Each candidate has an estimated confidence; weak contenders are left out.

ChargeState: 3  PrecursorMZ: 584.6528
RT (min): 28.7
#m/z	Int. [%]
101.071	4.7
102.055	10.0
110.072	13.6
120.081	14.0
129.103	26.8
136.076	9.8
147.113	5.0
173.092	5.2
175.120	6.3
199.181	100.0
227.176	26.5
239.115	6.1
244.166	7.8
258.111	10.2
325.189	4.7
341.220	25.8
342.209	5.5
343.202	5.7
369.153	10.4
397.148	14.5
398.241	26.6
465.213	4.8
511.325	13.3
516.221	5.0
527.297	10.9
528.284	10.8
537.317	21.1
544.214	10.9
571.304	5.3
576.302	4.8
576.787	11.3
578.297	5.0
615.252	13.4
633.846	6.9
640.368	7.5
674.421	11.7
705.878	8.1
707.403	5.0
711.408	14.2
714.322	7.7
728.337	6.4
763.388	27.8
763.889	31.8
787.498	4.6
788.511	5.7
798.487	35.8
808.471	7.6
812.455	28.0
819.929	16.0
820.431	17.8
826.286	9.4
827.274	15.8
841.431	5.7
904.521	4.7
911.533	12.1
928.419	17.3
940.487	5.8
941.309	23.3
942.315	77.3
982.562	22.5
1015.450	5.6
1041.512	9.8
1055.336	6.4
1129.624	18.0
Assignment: LLDSGHFAVTAEIGPPK, very strong
Molecular formula: C80H126N20O24; Precursor mass error: +6.4 ppm; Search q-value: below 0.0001; Protein: Methylenetetrahydrofolate reductase (SAMN02745219_00964, A0A1M6DLP4); Position in protein: 10-26; Stretches of unproven order: S4-G5
What each peak is:
immonium E: 102.055
immonium H: 110.072
immonium F: 120.081
y1-H2O: 129.103
y1: 147.113
int(TA): 173.092
a2: 199.181
b2: 227.176
y2: 244.166
y3: 341.220
int(DSGH): 397.148
y4: 398.241
y5: 511.325
y12(2+): 633.846
y6: 640.368
y14(2+): 705.878
y7: 711.408
y15(2+): 763.388
y15(2+) M+1: 763.889
y8: 812.455
y16(2+): 819.929
y16(2+) M+1: 820.431
b8: 841.431
y9: 911.533
b9: 940.487
y10: 982.562
y11: 1129.624

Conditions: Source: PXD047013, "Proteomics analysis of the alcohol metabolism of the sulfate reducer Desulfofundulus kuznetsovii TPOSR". Taxonomy: Desulfofundulus sp. TPOSR. Cleaved with trypsin. Mass spectrometer: Orbitrap Exploris 480. Fragmentation method: HCD.